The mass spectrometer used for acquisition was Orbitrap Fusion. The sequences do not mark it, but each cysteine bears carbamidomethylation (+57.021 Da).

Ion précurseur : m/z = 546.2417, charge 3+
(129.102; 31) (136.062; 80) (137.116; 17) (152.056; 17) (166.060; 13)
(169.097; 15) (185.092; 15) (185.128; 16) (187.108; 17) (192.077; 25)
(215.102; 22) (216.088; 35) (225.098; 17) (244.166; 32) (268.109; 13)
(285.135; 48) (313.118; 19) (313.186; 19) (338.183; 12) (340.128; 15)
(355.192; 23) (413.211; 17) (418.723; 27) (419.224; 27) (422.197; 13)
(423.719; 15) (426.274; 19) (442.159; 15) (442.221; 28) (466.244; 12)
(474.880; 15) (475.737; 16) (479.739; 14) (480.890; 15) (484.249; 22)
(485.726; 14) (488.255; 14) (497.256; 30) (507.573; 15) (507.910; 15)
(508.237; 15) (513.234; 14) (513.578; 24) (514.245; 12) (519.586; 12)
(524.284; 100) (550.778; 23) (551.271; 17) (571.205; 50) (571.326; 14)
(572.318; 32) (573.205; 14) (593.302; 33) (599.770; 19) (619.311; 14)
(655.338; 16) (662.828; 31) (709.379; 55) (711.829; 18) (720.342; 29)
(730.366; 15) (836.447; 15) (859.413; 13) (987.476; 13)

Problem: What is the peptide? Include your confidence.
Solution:
  VDSHLQEHS[Phospho]PNQR[Label:13C(6)15N(4)], very high

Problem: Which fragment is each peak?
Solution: y1 = 185.128 | a2 = 187.108 | b2 = 215.102 | y2 = 313.186 | internal SHL = 338.183 | internal DSH = 340.128 | internal SHLQ = 466.244 | y11+++ = 474.880 | b9-H3PO4++ = 508.237 | p-H3PO4+++ = 513.578 | y4 = 524.284 | y9-H3PO4++ = 550.778 | y9-H3PO4++ isotope = 551.271 | y5-H3PO4 = 593.302 | y9++ = 599.770 | y10-H3PO4++ = 619.311 | y11-H3PO4++ = 662.828 | y12-H3PO4++ = 720.342 | y6-H3PO4 = 730.366 | y7-H3PO4 = 859.413 | y8-H3PO4 = 987.476